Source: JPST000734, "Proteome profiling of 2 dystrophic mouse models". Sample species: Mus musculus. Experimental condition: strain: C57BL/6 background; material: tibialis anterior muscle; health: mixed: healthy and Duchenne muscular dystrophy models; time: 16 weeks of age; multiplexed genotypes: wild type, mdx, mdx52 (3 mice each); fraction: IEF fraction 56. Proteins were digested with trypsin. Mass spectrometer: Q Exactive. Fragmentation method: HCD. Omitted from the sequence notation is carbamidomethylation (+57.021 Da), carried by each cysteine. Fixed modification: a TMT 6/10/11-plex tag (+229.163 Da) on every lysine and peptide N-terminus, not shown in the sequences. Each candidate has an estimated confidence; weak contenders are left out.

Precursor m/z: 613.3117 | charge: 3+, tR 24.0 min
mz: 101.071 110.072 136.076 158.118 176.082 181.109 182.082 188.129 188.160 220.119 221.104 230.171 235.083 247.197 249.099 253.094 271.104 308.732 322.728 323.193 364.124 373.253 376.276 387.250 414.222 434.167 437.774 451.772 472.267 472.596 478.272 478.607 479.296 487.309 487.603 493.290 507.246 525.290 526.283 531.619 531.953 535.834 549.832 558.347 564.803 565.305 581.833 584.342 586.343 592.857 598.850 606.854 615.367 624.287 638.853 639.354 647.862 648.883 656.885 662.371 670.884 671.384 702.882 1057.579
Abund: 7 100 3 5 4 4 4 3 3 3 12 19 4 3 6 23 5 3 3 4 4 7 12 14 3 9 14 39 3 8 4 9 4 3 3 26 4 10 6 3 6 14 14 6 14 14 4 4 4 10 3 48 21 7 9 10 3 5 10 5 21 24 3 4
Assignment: GKEEM[+15.9949]LNQHDY (confidence 99%)
Modifications: oxidation on M5
Formula: C73[13C]8H126N18[15N]2O26S
Intensity explained: 35%
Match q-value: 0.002
Protein: Alpha-actinin-3 (Actn3, O88990)
Position in protein: 425-435
Species: Mus musculus
Precursor neutral mass: 1836.913 Da
Specificity: one end was not made by the enzyme
Residues whose order the peaks leave open: G1-K2, H9-D10
Marked peaks: {"immonium Q": 101.07, "immonium H": 110.07, "immonium Y": 136.08, "y1": 182.08, "intact tag": 230.17, "b2(2+)": 322.73, "b3(2+)": 387.25, "y3": 434.17, "b4(2+)": 451.77, "b5(2+)": 525.29, "b6(2+)": 581.83, "b7(2+)": 638.85, "b7(2+) isotope": 639.35, "b8(2+)": 702.88}